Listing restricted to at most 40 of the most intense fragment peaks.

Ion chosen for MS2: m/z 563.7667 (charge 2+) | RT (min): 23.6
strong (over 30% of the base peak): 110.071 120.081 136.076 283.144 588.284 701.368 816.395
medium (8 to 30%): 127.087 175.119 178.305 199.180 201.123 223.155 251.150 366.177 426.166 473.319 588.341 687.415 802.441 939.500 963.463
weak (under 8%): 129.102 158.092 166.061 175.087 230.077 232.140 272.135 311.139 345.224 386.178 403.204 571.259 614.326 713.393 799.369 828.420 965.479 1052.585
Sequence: YFDIGQNNR
ID confidence: 99%
PTMs: none; Formula: C49H71N15O16; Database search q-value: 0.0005; Protein's organism: Scylla paramamosain; Specificity: one end was not made by the enzyme; Residues whose order the peaks leave open: G5-Q6
Identified fragments: 120.08 F immonium, 136.08 Y immonium, 158.09 y_1-NH3, 175.12 y_1, 272.14 y_2-NH3, 283.14 a_2, 311.14 b_2, 386.18 y_3-NH3, 403.20 y_3, 426.17 b_3, 571.26 y_5-NH3, 588.28 y_5, 701.37 y_6, 799.37 y_7-NH3, 816.40 y_7, 963.46 y_8

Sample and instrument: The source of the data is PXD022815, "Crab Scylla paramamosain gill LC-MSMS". This one is from Scylla paramamosain. Proteins were subjected to digestion with trypsin. Fragmentation by HCD; spectra measured on Orbitrap Fusion Lumos.